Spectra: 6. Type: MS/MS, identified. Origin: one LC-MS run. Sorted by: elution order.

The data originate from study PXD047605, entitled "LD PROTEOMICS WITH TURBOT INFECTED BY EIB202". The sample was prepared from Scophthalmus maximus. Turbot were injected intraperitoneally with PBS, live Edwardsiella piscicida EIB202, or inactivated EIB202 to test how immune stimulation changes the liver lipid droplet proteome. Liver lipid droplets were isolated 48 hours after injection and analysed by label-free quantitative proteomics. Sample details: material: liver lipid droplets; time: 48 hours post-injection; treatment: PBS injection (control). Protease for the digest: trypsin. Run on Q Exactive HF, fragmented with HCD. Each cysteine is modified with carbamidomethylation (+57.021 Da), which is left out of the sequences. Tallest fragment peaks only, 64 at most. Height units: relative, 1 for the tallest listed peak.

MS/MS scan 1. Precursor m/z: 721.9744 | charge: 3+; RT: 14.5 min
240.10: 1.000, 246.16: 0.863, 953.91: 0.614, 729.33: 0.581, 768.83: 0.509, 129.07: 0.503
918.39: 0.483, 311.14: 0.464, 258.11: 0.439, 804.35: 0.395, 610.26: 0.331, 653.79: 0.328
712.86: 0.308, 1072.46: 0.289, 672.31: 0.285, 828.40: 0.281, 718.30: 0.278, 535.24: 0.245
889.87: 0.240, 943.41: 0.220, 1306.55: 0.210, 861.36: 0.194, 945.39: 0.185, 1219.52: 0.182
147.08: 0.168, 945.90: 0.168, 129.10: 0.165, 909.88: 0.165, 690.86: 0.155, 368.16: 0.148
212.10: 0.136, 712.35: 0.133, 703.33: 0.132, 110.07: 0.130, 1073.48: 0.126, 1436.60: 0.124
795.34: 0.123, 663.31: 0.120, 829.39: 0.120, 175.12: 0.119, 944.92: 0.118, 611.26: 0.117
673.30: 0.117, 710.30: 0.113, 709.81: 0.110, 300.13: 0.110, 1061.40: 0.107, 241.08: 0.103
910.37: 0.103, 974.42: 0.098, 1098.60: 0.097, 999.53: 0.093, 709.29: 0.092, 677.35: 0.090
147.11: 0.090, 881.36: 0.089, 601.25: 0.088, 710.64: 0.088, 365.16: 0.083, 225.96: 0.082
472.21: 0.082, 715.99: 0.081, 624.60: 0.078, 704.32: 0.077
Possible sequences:
1. EQAGGNATESFEDVGHSSDAR, probability 99%
Interpreted peaks:
240.10: 1.000 <b2-H2O>, 246.16: 0.863 <y2>, 953.91: 0.614 <y19^2>, 729.33: 0.581 <b8>, 768.83: 0.509 <y14^2>, 129.07: 0.503 <AG internal>
918.39: 0.483 <y18^2>, 311.14: 0.464 <b3-H2O>, 258.11: 0.439 <b2>, 804.35: 0.395 <y15^2>, 610.26: 0.331 <y11^2>, 653.79: 0.328 <y12^2>
712.86: 0.308 <n/a>, 1072.46: 0.289 <y10>, 672.31: 0.285 <y6>, 828.40: 0.281 <y8>, 718.30: 0.278 <y13^2>, 535.24: 0.245 <y5>
889.87: 0.240 <y17^2>, 943.41: 0.220 <y9>, 1306.55: 0.210 <y12>, 861.36: 0.194 <y16^2>, 945.39: 0.185 <b10>, 1219.52: 0.182 <y11>
147.08: 0.168 <n/a>, 945.90: 0.168 <n/a>, 129.10: 0.165 <n/a>, 909.88: 0.165 <y18-NH3^2>, 690.86: 0.155 <n/a>, 368.16: 0.148 <b4-H2O>
212.10: 0.136 <n/a>, 712.35: 0.133 <n/a>, 703.33: 0.132 <n/a>, 110.07: 0.130 <immonium H>, 1073.48: 0.126 <n/a>, 1436.60: 0.124 <n/a>
795.34: 0.123 <y15-H2O^2>, 663.31: 0.120 <n/a>, 829.39: 0.120 <n/a>, 175.12: 0.119 <y1>, 944.92: 0.118 <y19-H2O^2>, 611.26: 0.117 <n/a>
673.30: 0.117 <n/a>, 710.30: 0.113 <n/a>, 709.81: 0.110 <n/a>, 300.13: 0.110 <AGGN internal>, 1061.40: 0.107 <n/a>, 241.08: 0.103 <b2-NH3>
910.37: 0.103 <n/a>, 974.42: 0.098 <n/a>, 1098.60: 0.097 <n/a>, 999.53: 0.093 <n/a>, 709.29: 0.092 <y13-H2O^2>, 677.35: 0.090 <n/a>
147.11: 0.090 <n/a>, 881.36: 0.089 <y17-NH3^2>, 601.25: 0.088 <y11-H2O^2>, 710.64: 0.088 <n/a>, 365.16: 0.083 <y7^2>, 225.96: 0.082 <n/a>
472.21: 0.082 <y9^2>, 715.99: 0.081 <n/a>, 624.60: 0.078 <n/a>, 704.32: 0.077 <n/a>

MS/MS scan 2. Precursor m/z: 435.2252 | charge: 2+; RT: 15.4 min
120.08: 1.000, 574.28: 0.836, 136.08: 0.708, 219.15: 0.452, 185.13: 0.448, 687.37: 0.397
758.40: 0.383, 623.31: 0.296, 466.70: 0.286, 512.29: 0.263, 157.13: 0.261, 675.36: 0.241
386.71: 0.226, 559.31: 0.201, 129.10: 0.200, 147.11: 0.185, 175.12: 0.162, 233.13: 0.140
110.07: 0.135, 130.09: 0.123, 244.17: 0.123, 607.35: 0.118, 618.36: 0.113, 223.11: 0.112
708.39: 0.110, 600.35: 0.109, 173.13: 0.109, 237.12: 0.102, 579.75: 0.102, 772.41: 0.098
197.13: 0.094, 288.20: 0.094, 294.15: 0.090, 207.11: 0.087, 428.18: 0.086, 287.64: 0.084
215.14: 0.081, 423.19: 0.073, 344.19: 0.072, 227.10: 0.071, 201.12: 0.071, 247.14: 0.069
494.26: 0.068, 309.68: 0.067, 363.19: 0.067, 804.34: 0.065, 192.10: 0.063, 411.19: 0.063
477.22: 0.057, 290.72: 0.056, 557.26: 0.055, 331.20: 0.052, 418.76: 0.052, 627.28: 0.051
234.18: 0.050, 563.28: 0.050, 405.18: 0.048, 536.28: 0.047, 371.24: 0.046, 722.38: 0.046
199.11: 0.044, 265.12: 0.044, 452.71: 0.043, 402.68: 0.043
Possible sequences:
1. FVSIEM[+15.9949]K, probability 99%
Interpreted peaks:
120.08: 1.000 <immonium F>, 574.28: 0.836 <n/a>, 136.08: 0.708 <n/a>, 219.15: 0.452 <a2>, 185.13: 0.448 <n/a>, 687.37: 0.397 <n/a>
758.40: 0.383 <n/a>, 623.31: 0.296 <y5>, 466.70: 0.286 <n/a>, 512.29: 0.263 <n/a>, 157.13: 0.261 <n/a>, 675.36: 0.241 <n/a>
386.71: 0.226 <n/a>, 559.31: 0.201 <y5-CH4SO>, 129.10: 0.200 <y1-H2O>, 147.11: 0.185 <y1>, 175.12: 0.162 <n/a>, 233.13: 0.140 <n/a>
110.07: 0.135 <n/a>, 130.09: 0.123 <y1-NH3>, 244.17: 0.123 <n/a>, 607.35: 0.118 <n/a>, 618.36: 0.113 <n/a>, 223.11: 0.112 <n/a>
708.39: 0.110 <n/a>, 600.35: 0.109 <n/a>, 173.13: 0.109 <n/a>, 237.12: 0.102 <n/a>, 579.75: 0.102 <n/a>, 772.41: 0.098 <n/a>
197.13: 0.094 <n/a>, 288.20: 0.094 <n/a>, 294.15: 0.090 <y2>, 207.11: 0.087 <n/a>, 428.18: 0.086 <n/a>, 287.64: 0.084 <n/a>
215.14: 0.081 <n/a>, 423.19: 0.073 <y3>, 344.19: 0.072 <n/a>, 227.10: 0.071 <n/a>, 201.12: 0.071 <n/a>, 247.14: 0.069 <b2>
494.26: 0.068 <n/a>, 309.68: 0.067 <n/a>, 363.19: 0.067 <n/a>, 804.34: 0.065 <n/a>, 192.10: 0.063 <n/a>, 411.19: 0.063 <n/a>
477.22: 0.057 <n/a>, 290.72: 0.056 <n/a>, 557.26: 0.055 <n/a>, 331.20: 0.052 <n/a>, 418.76: 0.052 <n/a>, 627.28: 0.051 <n/a>
234.18: 0.050 <n/a>, 563.28: 0.050 <n/a>, 405.18: 0.048 <y3-H2O>, 536.28: 0.047 <y4>, 371.24: 0.046 <n/a>, 722.38: 0.046 <y6>
199.11: 0.044 <n/a>, 265.12: 0.044 <n/a>, 452.71: 0.043 <n/a>, 402.68: 0.043 <n/a>
Apparently also in the isolation window: GQQHSHEQPEFVPYSHLR/5 at m/z 436.01, with 175.12 is y1, 288.20 is y2, 512.29 is y4, 675.36 is y5, 772.41 is y6, 804.34 is b7

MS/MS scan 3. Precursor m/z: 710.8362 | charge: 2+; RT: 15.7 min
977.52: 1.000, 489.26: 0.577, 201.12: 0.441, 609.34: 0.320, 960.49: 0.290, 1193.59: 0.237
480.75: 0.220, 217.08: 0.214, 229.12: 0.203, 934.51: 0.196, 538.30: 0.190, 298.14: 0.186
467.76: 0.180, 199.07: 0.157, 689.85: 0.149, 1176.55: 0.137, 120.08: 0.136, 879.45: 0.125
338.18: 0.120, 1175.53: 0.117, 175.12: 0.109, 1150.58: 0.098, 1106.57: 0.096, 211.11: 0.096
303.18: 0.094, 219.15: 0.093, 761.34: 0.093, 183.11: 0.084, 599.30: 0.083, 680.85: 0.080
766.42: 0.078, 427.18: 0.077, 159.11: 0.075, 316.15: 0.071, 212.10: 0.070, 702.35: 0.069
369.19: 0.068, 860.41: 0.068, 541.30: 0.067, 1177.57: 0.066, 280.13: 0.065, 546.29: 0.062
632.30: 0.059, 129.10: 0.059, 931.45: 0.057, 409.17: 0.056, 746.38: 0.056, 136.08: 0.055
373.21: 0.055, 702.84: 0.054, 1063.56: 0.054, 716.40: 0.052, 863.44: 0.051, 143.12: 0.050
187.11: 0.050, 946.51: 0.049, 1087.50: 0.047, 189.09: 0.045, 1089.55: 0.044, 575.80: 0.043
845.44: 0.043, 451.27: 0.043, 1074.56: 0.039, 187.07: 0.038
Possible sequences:
1. SVFSSQADPEPEK, probability 90%
Interpreted peaks:
977.52: 1.000 <n/a>, 489.26: 0.577 <n/a>, 201.12: 0.441 <n/a>, 609.34: 0.320 <n/a>, 960.49: 0.290 <n/a>, 1193.59: 0.237 <n/a>
480.75: 0.220 <n/a>, 217.08: 0.214 <n/a>, 229.12: 0.203 <n/a>, 934.51: 0.196 <n/a>, 538.30: 0.190 <n/a>, 298.14: 0.186 <n/a>
467.76: 0.180 <n/a>, 199.07: 0.157 <n/a>, 689.85: 0.149 <n/a>, 1176.55: 0.137 <n/a>, 120.08: 0.136 <immonium F>, 879.45: 0.125 <n/a>
338.18: 0.120 <n/a>, 1175.53: 0.117 <n/a>, 175.12: 0.109 <n/a>, 1150.58: 0.098 <n/a>, 1106.57: 0.096 <n/a>, 211.11: 0.096 <n/a>
303.18: 0.094 <n/a>, 219.15: 0.093 <n/a>, 761.34: 0.093 <n/a>, 183.11: 0.084 <n/a>, 599.30: 0.083 <y5>, 680.85: 0.080 <n/a>
766.42: 0.078 <n/a>, 427.18: 0.077 <n/a>, 159.11: 0.075 <a2>, 316.15: 0.071 <n/a>, 212.10: 0.070 <n/a>, 702.35: 0.069 <n/a>
369.19: 0.068 <n/a>, 860.41: 0.068 <n/a>, 541.30: 0.067 <n/a>, 1177.57: 0.066 <n/a>, 280.13: 0.065 <n/a>, 546.29: 0.062 <n/a>
632.30: 0.059 <n/a>, 129.10: 0.059 <y1-H2O>, 931.45: 0.057 <n/a>, 409.17: 0.056 <n/a>, 746.38: 0.056 <n/a>, 136.08: 0.055 <n/a>
373.21: 0.055 <y3>, 702.84: 0.054 <n/a>, 1063.56: 0.054 <n/a>, 716.40: 0.052 <n/a>, 863.44: 0.051 <n/a>, 143.12: 0.050 <n/a>
187.11: 0.050 <b2>, 946.51: 0.049 <n/a>, 1087.50: 0.047 <y10>, 189.09: 0.045 <n/a>, 1089.55: 0.044 <n/a>, 575.80: 0.043 <n/a>
845.44: 0.043 <n/a>, 451.27: 0.043 <n/a>, 1074.56: 0.039 <n/a>, 187.07: 0.038 <n/a>
Apparently also in the isolation window: FVDEAVESSPGER/2 at m/z 711.33, with 175.12 is y1, 632.30 is y6, 761.34 is y7, 860.41 is y8, 931.45 is y9

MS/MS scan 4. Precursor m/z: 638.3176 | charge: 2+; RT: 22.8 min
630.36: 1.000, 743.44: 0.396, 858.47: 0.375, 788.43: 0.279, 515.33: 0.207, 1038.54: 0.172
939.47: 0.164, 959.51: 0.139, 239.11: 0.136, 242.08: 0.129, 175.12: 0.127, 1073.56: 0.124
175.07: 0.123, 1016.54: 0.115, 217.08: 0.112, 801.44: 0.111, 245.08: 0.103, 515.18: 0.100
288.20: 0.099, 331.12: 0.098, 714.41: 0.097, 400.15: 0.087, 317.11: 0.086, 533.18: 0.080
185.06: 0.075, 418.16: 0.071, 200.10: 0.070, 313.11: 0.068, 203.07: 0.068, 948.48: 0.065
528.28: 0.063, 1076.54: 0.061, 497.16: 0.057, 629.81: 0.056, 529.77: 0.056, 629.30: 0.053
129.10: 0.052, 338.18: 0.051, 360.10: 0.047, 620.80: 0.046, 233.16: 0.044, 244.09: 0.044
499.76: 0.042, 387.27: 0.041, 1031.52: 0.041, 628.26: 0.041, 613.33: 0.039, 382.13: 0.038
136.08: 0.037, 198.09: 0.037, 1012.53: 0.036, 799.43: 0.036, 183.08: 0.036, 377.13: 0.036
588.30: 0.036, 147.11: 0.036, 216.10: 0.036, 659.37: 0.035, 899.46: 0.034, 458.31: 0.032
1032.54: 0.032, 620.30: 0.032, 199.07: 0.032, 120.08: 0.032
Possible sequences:
1. DSGGTDINGAVLR with an M+1 precursor, probability 90%
Interpreted peaks:
630.36: 1.000 <n/a>, 743.44: 0.396 <n/a>, 858.47: 0.375 <n/a>, 788.43: 0.279 <n/a>, 515.33: 0.207 <y5>, 1038.54: 0.172 <n/a>
939.47: 0.164 <n/a>, 959.51: 0.139 <n/a>, 239.11: 0.136 <n/a>, 242.08: 0.129 <b3-H2O>, 175.12: 0.127 <y1>, 1073.56: 0.124 <n/a>
175.07: 0.123 <a2>, 1016.54: 0.115 <n/a>, 217.08: 0.112 <n/a>, 801.44: 0.111 <n/a>, 245.08: 0.103 <n/a>, 515.18: 0.100 <b6-H2O>
288.20: 0.099 <y2>, 331.12: 0.098 <GGTD internal>, 714.41: 0.097 <n/a>, 400.15: 0.087 <b5-H2O>, 317.11: 0.086 <b4>, 533.18: 0.080 <b6>
185.06: 0.075 <b2-H2O>, 418.16: 0.071 <b5>, 200.10: 0.070 <n/a>, 313.11: 0.068 <n/a>, 203.07: 0.068 <b2>, 948.48: 0.065 <n/a>
528.28: 0.063 <y11-NH3^2>, 1076.54: 0.061 <n/a>, 497.16: 0.057 <n/a>, 629.81: 0.056 <n/a>, 529.77: 0.056 <n/a>, 629.30: 0.053 <n/a>
129.10: 0.052 <n/a>, 338.18: 0.051 <n/a>, 360.10: 0.047 <n/a>, 620.80: 0.046 <n/a>, 233.16: 0.044 <n/a>, 244.09: 0.044 <n/a>
499.76: 0.042 <y10-NH3^2>, 387.27: 0.041 <y3>, 1031.52: 0.041 <n/a>, 628.26: 0.041 <b7-H2O>, 613.33: 0.039 <n/a>, 382.13: 0.038 <n/a>
136.08: 0.037 <n/a>, 198.09: 0.037 <GGT-H2O internal>, 1012.53: 0.036 <n/a>, 799.43: 0.036 <n/a>, 183.08: 0.036 <n/a>, 377.13: 0.036 <n/a>
588.30: 0.036 <n/a>, 147.11: 0.036 <n/a>, 216.10: 0.036 <GGT internal>, 659.37: 0.035 <n/a>, 899.46: 0.034 <n/a>, 458.31: 0.032 <y4>
1032.54: 0.032 <n/a>, 620.30: 0.032 <n/a>, 199.07: 0.032 <n/a>, 120.08: 0.032 <n/a>

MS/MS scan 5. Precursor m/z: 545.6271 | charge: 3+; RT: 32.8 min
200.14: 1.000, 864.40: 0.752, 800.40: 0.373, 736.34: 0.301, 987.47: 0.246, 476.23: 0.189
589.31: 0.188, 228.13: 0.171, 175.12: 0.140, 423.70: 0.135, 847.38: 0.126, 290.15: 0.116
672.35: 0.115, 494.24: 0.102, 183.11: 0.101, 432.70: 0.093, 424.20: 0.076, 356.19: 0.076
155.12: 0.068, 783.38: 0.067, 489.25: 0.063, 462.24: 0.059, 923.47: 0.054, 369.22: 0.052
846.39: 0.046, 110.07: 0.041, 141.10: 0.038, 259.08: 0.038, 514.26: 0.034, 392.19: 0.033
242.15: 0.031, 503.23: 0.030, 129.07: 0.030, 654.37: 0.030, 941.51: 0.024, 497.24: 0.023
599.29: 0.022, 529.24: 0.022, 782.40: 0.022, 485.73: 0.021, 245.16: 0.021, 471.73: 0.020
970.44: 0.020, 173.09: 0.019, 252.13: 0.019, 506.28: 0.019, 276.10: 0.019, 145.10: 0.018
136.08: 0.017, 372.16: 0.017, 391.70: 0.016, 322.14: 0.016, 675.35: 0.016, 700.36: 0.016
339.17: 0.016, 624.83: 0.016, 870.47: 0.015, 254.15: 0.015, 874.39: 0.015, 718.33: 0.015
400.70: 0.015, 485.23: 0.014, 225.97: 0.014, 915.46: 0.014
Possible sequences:
1. TALTHYLDITHPPR, probability 90%
Interpreted peaks:
200.14: 1.000 <n/a>, 864.40: 0.752 <n/a>, 800.40: 0.373 <n/a>, 736.34: 0.301 <n/a>, 987.47: 0.246 <n/a>, 476.23: 0.189 <n/a>
589.31: 0.188 <n/a>, 228.13: 0.171 <n/a>, 175.12: 0.140 <y1>, 423.70: 0.135 <n/a>, 847.38: 0.126 <n/a>, 290.15: 0.116 <n/a>
672.35: 0.115 <n/a>, 494.24: 0.102 <n/a>, 183.11: 0.101 <n/a>, 432.70: 0.093 <n/a>, 424.20: 0.076 <n/a>, 356.19: 0.076 <n/a>
155.12: 0.068 <n/a>, 783.38: 0.067 <n/a>, 489.25: 0.063 <n/a>, 462.24: 0.059 <n/a>, 923.47: 0.054 <n/a>, 369.22: 0.052 <y3>
846.39: 0.046 <n/a>, 110.07: 0.041 <immonium H>, 141.10: 0.038 <n/a>, 259.08: 0.038 <n/a>, 514.26: 0.034 <n/a>, 392.19: 0.033 <n/a>
242.15: 0.031 <n/a>, 503.23: 0.030 <n/a>, 129.07: 0.030 <n/a>, 654.37: 0.030 <n/a>, 941.51: 0.024 <n/a>, 497.24: 0.023 <n/a>
599.29: 0.022 <n/a>, 529.24: 0.022 <n/a>, 782.40: 0.022 <n/a>, 485.73: 0.021 <n/a>, 245.16: 0.021 <n/a>, 471.73: 0.020 <n/a>
970.44: 0.020 <n/a>, 173.09: 0.019 <b2>, 252.13: 0.019 <n/a>, 506.28: 0.019 <n/a>, 276.10: 0.019 <n/a>, 145.10: 0.018 <a2>
136.08: 0.017 <immonium Y>, 372.16: 0.017 <n/a>, 391.70: 0.016 <n/a>, 322.14: 0.016 <n/a>, 675.35: 0.016 <y11^2>, 700.36: 0.016 <n/a>
339.17: 0.016 <n/a>, 624.83: 0.016 <y10^2>, 870.47: 0.015 <n/a>, 254.15: 0.015 <n/a>, 874.39: 0.015 <n/a>, 718.33: 0.015 <n/a>
400.70: 0.015 <n/a>, 485.23: 0.014 <n/a>, 225.97: 0.014 <n/a>, 915.46: 0.014 <b8>
Apparently also in the isolation window: NIQM[+15.9949]LWDR/2 at m/z 546.27, with 228.13 is b2, 290.15 is y2, 356.19 is b3, 476.23 is y3, 503.23 is b4, 589.31 is y4, 736.34 is y5, 864.40 is y6

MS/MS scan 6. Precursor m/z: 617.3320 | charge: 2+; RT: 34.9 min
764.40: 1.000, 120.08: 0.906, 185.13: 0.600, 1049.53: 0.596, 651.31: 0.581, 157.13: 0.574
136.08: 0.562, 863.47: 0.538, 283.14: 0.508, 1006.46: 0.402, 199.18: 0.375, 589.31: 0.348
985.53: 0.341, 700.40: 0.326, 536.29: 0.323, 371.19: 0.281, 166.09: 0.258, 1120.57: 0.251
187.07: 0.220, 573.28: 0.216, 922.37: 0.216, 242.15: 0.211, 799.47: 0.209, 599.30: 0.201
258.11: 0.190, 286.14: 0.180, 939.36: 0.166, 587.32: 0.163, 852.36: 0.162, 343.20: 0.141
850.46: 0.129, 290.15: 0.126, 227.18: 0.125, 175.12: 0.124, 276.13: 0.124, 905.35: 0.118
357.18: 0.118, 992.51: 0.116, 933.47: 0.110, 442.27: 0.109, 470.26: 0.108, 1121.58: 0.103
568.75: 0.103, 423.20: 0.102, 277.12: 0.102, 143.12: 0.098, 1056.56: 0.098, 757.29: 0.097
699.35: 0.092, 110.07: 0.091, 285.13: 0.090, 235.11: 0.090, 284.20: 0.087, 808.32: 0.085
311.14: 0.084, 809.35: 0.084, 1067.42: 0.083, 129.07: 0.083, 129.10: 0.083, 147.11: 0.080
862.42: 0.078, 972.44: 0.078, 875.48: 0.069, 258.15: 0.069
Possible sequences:
1. LAGEVLDIM[+15.9949]TR, probability 99%
Species: Scophthalmus maximus
Interpreted peaks:
764.40: 1.000 <y6>, 120.08: 0.906 <n/a>, 185.13: 0.600 <b2>, 1049.53: 0.596 <y9>, 651.31: 0.581 <y5>, 157.13: 0.574 <a2>
136.08: 0.562 <n/a>, 863.47: 0.538 <y7>, 283.14: 0.508 <n/a>, 1006.46: 0.402 <n/a>, 199.18: 0.375 <n/a>, 589.31: 0.348 <n/a>
985.53: 0.341 <y9-CH4SO>, 700.40: 0.326 <y6-CH4SO>, 536.29: 0.323 <y4>, 371.19: 0.281 <b4>, 166.09: 0.258 <n/a>, 1120.57: 0.251 <y10>
187.07: 0.220 <n/a>, 573.28: 0.216 <n/a>, 922.37: 0.216 <n/a>, 242.15: 0.211 <b3>, 799.47: 0.209 <y7-CH4SO>, 599.30: 0.201 <n/a>
258.11: 0.190 <AGE internal>, 286.14: 0.180 <GEV internal>, 939.36: 0.166 <n/a>, 587.32: 0.163 <y5-CH4SO>, 852.36: 0.162 <n/a>, 343.20: 0.141 <a4>
850.46: 0.129 <n/a>, 290.15: 0.126 <n/a>, 227.18: 0.125 <n/a>, 175.12: 0.124 <y1>, 276.13: 0.124 <n/a>, 905.35: 0.118 <n/a>
357.18: 0.118 <AGEV internal>, 992.51: 0.116 <y8>, 933.47: 0.110 <n/a>, 442.27: 0.109 <a5>, 470.26: 0.108 <b5>, 1121.58: 0.103 <n/a>
568.75: 0.103 <n/a>, 423.20: 0.102 <y3>, 277.12: 0.102 <n/a>, 143.12: 0.098 <n/a>, 1056.56: 0.098 <y10-CH4SO>, 757.29: 0.097 <n/a>
699.35: 0.092 <n/a>, 110.07: 0.091 <n/a>, 285.13: 0.090 <n/a>, 235.11: 0.090 <n/a>, 284.20: 0.087 <n/a>, 808.32: 0.085 <n/a>
311.14: 0.084 <n/a>, 809.35: 0.084 <n/a>, 1067.42: 0.083 <n/a>, 129.07: 0.083 <n/a>, 129.10: 0.083 <n/a>, 147.11: 0.080 <n/a>
862.42: 0.078 <n/a>, 972.44: 0.078 <n/a>, 875.48: 0.069 <n/a>, 258.15: 0.069 <n/a>